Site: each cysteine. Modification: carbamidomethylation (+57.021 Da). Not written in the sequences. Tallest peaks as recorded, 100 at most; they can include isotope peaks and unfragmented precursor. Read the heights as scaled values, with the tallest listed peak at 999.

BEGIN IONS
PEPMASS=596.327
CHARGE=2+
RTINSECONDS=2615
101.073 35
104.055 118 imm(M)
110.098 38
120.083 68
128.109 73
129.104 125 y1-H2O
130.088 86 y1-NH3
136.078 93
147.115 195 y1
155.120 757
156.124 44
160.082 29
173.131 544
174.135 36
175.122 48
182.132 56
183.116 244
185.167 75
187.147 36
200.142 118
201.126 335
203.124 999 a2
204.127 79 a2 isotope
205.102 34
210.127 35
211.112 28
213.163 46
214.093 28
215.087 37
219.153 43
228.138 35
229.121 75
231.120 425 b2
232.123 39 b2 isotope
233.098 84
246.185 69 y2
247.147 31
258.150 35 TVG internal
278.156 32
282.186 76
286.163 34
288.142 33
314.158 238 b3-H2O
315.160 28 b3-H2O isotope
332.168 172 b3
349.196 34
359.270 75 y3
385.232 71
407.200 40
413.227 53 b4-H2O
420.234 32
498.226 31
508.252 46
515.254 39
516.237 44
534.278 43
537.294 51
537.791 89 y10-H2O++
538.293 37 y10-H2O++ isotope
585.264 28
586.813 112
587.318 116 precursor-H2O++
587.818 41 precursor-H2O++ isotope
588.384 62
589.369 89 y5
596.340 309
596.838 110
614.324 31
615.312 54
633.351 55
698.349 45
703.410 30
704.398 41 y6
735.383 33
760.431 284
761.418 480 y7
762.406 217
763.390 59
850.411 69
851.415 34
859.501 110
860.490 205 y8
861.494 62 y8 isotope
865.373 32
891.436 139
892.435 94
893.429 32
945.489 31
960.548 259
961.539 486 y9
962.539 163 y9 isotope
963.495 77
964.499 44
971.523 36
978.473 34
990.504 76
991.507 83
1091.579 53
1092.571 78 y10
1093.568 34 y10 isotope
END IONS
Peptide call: VMTVGDTQ(deam)LVK
Probability: 0.95
Mods: deamidation on Q8
Theoretical neutral mass: 1190.6217 Da
Neutral mass: 1190.639 Da

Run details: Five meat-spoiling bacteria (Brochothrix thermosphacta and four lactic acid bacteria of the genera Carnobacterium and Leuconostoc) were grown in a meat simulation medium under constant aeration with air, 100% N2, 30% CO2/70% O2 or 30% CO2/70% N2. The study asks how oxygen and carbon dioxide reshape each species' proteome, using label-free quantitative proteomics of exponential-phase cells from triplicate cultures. Sample conditions: material: bacterial cells; medium: meat simulation medium; time: exponential growth phase. Proteolysis: trypsin. Spectra were acquired by HCD fragmentation; the instrument was Q Exactive HF-X.